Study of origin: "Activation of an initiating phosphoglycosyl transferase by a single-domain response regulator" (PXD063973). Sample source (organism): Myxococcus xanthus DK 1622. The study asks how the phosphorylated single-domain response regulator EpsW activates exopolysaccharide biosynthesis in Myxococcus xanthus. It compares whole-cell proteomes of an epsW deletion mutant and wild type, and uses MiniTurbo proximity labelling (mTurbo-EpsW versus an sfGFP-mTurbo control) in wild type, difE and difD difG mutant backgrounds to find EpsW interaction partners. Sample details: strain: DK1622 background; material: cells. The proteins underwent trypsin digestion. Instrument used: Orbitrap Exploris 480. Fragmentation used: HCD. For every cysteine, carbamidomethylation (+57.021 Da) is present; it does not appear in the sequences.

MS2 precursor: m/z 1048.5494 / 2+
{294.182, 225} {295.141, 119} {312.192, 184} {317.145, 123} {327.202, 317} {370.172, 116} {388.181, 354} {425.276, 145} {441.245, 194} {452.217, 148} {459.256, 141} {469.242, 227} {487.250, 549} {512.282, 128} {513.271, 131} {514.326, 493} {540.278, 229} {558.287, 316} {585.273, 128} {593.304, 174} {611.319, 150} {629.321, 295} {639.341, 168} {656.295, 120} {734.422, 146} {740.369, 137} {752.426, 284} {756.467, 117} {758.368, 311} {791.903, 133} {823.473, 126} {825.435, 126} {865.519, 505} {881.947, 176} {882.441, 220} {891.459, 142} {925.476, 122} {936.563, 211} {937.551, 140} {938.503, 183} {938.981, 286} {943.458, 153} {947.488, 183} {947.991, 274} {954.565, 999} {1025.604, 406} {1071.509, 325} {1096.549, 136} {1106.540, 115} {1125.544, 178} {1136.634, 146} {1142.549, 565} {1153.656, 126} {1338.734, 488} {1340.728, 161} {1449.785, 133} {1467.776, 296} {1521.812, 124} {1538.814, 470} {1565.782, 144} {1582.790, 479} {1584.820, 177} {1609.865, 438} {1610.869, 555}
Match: ASTQVAAEGQQAPTKNPTLLA
Estimated probability: 99%
Formula: C89H150N26O32
Calculated monoisotopic mass: 2095.0909 Da
Mass error: -3.2 ppm
Share of listed intensity explained: 77%
Backbone bonds with an ion: 11 of 20
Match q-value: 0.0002
Neutral mass: 2095.084 Da
Peak assignments: {"int. PTL-H2O": 294.182, "int. PTL": 312.192, "int. STQ": 317.145, "int. PTK": 327.202, "b4-H2O": 370.172, "b4": 388.181, "int. PTLL": 425.276, "int. PTKN": 441.245, "a5": 459.256, "b5-H2O": 469.242, "b5": 487.250, "y5": 514.326, "b6-H2O": 540.278, "b6": 558.287, "b7-H2O": 611.319, "b7": 629.321, "b8-H2O": 740.369, "y7": 756.467, "b8": 758.368, "b16^2": 791.903, "b18-H2O^2": 881.947, "b18-NH3^2": 882.441, "y9-H2O": 936.563, "y9-NH3": 937.551, "b19-NH3^2": 938.981, "b10": 943.458, "b19^2": 947.488, "b19^2 13C": 947.991, "y9": 954.565, "y10": 1025.604, "b11": 1071.509, "y11-NH3": 1136.634, "b12": 1142.549, "y11": 1153.656, "y13": 1338.734, "y14-H2O": 1449.785, "y14": 1467.776, "y15-NH3": 1521.812, "y15": 1538.814, "b16-NH3": 1565.782, "b16": 1582.790, "y16": 1609.865, "y16 13C": 1610.869}